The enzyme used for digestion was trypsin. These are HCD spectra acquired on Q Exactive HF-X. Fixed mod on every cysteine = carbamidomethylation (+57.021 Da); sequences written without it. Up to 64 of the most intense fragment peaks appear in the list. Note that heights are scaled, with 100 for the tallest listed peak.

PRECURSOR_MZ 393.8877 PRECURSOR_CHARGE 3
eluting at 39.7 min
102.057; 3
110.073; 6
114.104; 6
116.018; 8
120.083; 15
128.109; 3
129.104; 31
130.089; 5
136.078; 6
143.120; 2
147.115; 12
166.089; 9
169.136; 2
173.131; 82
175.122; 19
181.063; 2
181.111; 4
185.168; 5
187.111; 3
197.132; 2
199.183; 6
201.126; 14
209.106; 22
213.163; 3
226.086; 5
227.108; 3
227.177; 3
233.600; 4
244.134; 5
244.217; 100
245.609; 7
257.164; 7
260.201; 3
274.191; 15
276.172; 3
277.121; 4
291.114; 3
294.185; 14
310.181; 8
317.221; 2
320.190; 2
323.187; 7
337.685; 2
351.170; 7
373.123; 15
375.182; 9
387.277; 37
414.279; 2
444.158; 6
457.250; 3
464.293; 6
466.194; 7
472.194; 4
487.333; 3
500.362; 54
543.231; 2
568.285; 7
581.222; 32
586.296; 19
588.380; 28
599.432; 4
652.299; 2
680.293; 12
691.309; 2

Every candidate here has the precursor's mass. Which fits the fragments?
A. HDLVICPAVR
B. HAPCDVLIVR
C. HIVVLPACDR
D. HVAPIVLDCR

Option B.

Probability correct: 0.99
Peak identities:
| m/z | ion |
|---|---|
| 110.07 | immonium H |
| 175.12 | y1 |
| 181.11 | a2 |
| 209.11 | b2 |
| 233.60 | b4++ |
| 257.16 | y2-NH3 |
| 274.19 | y2 |
| 291.11 | b5++ |
| 373.12 | int(PCD) |
| 387.28 | y3 |
| 444.16 | int(APCD) |
| 466.19 | b4 |
| 472.19 | int(PCDV) |
| 500.36 | y4 |
| 581.22 | b5 |
| 599.43 | y5 |
| 652.30 | a6 |
| 680.29 | b6 |